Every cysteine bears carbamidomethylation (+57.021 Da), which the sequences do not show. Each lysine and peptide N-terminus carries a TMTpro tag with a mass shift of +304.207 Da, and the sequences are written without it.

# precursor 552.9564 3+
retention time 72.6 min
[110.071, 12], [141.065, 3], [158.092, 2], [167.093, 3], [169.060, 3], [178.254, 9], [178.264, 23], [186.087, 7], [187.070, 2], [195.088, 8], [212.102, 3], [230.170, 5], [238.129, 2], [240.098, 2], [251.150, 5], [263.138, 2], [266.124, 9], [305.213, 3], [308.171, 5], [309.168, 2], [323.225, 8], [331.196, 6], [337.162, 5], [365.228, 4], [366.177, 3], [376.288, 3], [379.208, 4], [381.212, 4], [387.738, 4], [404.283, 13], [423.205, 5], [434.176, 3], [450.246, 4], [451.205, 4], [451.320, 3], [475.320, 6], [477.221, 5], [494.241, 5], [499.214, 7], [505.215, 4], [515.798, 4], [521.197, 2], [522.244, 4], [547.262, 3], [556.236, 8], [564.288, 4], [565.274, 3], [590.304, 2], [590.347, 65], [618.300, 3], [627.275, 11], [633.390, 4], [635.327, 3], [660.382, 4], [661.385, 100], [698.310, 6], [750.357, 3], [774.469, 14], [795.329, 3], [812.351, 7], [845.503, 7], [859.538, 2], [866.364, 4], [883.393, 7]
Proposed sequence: VADALANAAGHLDD
Reliability: 0.99
Next best: n/a
Mods: only the fixed ones; Precursor mass error: +2.1 ppm; Cleavages seen: 10 of 13; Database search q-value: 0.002; Measured neutral mass: 1655.847 Da; Residues the ladder does not order: H11-D14
Annotation: y4 499.214 | y5 556.236 | y6 627.275 | y7 698.310 | y8 812.351 | y9 883.393 | b1 404.283 | b2 475.320 | b3 590.347 | b4 661.385 | b5 774.469 | b6 845.503 | y8-NH3 795.329 | y9-NH3 866.364 | a1 376.288 | a4 633.390 | int AN-CO 158.092 | int GH-CO 167.093 | int AN 186.087 | int AD 187.070 | int GH 195.088 | int HL 251.150 | int AGH 266.124 | int GHL 308.171 | int AAGH 337.162 | int HLD 366.177 | int AGHL 379.208 | imm(H) 110.071 | cleaved tag 305.213

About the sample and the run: Species of origin: Mus musculus. The sample: material: heart. The proteins had been digested by trypsin. Instrument used: Orbitrap Fusion Lumos. Fragmentation used: HCD.